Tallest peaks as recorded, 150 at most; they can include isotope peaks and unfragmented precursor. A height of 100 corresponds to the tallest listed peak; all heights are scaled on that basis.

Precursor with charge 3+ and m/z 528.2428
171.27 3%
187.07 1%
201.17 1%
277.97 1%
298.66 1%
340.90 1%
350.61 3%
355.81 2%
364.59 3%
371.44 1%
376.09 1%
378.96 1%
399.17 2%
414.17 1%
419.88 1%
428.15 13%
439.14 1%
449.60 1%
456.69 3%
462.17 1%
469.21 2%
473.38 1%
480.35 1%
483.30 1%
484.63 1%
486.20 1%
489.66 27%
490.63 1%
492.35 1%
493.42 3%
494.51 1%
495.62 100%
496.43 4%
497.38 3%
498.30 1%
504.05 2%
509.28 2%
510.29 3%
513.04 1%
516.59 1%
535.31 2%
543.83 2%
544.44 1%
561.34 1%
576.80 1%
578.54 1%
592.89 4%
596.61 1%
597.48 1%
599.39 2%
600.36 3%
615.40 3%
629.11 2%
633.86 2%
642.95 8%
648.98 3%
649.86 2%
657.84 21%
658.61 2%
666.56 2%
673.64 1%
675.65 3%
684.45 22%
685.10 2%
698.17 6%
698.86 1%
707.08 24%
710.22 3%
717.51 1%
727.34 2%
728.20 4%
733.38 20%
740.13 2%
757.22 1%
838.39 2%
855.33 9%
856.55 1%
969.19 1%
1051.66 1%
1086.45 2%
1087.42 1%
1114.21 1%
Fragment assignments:
599.39: y4
727.34: y5
855.33: y6
428.15: y6++
535.31: y8++
592.89: y9++
707.08: y11++
171.27: b2
399.17: b4
615.40: b6
642.95: b11++
733.38: b12++
543.83: y9-H3PO4++
600.36: y10-H3PO4++
657.84: y11-H3PO4++
684.45: b12-H3PO4++
495.62: parent-H3PO4+++
Rank 1: GLDIDTIQQHYT[Phospho]V
Match confidence: confident, 99%
Modifications: phosphorylation on T12
Chemical formula: C66H104N17O26P
Residues the ladder does not order: G1-L2, D3-I4, H10-Y11

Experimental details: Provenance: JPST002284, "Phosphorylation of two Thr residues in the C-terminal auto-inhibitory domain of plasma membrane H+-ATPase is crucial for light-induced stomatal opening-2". Organism(s): Arabidopsis thaliana. Phosphoproteome analysis of Arabidopsis guard cell protoplasts from wild type and phot1-5 phot2-1 mutant, kept under red light with or without a blue light pulse. The aim is to find which H+-ATPase sites are phosphorylated in response to blue light in a phototropin-dependent way. The sample: material: guard cell protoplasts; extract: phosphopeptide enrichment (HAMMOC titania). Digestion protease: trypsin. Instrument = LTQ Orbitrap. MS2 resolution: low (0.5 m/z tolerance).